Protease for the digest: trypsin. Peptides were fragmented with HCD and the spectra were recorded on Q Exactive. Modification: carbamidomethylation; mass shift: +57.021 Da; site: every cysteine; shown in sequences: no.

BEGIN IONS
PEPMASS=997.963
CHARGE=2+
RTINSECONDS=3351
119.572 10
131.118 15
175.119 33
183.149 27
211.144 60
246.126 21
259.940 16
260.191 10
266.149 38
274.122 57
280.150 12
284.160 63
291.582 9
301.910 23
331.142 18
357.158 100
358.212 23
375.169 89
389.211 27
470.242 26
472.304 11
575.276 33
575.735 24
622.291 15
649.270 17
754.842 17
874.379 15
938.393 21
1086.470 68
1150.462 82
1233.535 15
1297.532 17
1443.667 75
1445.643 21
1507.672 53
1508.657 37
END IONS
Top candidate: LCTLPLFPDM[+15.9949]TDADVDR
Estimated probability: 99%
Modified residues: oxidation on M10 | Formula: C85H135N21O30S2 | Explained intensity: 72% | Bonds covered: 9 of 16 | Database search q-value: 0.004 | Measured neutral mass: 1993.911 Da | Order not shown by the fragments: L1-C2, P5-L6, P8-D9, M10-D12, A13-D14, V15-D16
Assigned peaks: 357.158 (b3-H2O); 375.169 (b3); 1150.462 (y10); 1443.667 (y13-CH4SO); 1086.470 (y10-CH4SO); 211.144 (int LP); 274.122 (b2); 1507.672 (y13); 175.119 (y1); 575.276 (y5); 389.211 (y3); 183.149 (int LP-CO); 470.242 (b4-H2O); 575.735 (y10^2); 358.212 (int PLF); 246.126 (a2); 938.393 (y8); 649.270 (y11^2); 1297.532 (y11); 1233.535 (y11-CH4SO)